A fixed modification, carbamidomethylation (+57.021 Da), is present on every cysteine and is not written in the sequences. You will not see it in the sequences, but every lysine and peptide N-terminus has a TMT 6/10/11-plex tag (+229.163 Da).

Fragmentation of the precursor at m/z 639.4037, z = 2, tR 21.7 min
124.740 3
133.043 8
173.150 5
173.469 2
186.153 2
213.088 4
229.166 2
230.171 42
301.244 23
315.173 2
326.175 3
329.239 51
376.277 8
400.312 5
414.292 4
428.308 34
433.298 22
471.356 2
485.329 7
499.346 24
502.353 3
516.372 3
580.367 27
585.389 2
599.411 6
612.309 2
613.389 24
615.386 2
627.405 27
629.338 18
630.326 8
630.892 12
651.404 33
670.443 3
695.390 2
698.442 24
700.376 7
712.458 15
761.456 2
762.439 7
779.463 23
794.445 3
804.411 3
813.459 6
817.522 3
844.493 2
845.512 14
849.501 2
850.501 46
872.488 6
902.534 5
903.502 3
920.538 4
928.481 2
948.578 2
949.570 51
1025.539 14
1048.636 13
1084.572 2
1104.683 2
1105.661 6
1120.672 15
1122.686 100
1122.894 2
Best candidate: VVAQAFGK
Assignment confidence: 99%
Mods: only the fixed ones | Formula: C54[13C]8H102N12[15N]2O14 | Theoretical neutral mass: 1276.7909 Da | Intensity explained: 60% | Cleavages seen: 7 of 7 | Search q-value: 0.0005 | Measured neutral mass: 1276.793 Da | Order not fixed by the main ion series: none
Marked peaks:
949.570	y7
329.239	b1
850.501	y6
230.171	tag ion
428.308	b2
651.404	y4
627.405	b4
580.367	y3
499.346	b3
698.442	b5
779.463	y5
301.244	a1
433.298	y2
845.512	b6
630.892	precursor-NH3++
376.277	y1
762.439	y5-NH3
599.411	a4
400.312	a2
902.534	b7
670.443	a5
471.356	a3

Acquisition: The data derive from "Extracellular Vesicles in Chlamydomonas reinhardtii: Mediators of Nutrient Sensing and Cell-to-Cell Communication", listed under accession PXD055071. Sample species: Chlamydomonas reinhardtii. Sample conditions: material: extracellular vesicles from culture medium. The proteins had been digested by trypsin. MS/MS on Orbitrap Fusion, fragmentation by HCD.